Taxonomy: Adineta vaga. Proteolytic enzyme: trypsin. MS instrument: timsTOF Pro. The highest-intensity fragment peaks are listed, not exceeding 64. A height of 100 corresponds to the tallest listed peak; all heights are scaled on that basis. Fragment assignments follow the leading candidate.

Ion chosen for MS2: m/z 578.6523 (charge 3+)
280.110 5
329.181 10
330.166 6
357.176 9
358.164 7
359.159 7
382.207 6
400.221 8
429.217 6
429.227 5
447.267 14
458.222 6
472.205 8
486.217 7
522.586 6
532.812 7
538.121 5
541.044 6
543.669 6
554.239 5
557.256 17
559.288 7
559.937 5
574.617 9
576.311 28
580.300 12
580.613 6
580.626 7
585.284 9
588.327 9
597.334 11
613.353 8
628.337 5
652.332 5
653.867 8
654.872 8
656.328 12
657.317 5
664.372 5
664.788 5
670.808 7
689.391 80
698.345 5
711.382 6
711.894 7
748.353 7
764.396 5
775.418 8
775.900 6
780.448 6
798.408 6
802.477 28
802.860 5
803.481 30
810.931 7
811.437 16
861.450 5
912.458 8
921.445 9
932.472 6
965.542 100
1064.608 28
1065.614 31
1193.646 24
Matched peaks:
ion	m/z
internal-GADI	357.176
y3	447.267
y8^2+	532.812
y4-NH3	559.288
y4	576.311
y9-H2O^2+	588.327
y9^2+	597.334
b7-H2O	652.332
y10^2+	653.867
y5	689.391
y11^2+	711.382
y13^2+	775.418
y6	802.477
y14^2+	810.931
b9	932.472
y7	965.542
y8	1064.608
y8 isotope	1065.614
y9	1193.646
Candidate peptides: {"IAGADIEVYLLEK[Carbamidomethyl]SR": 0.70}
Observed mass: 1732.935 Da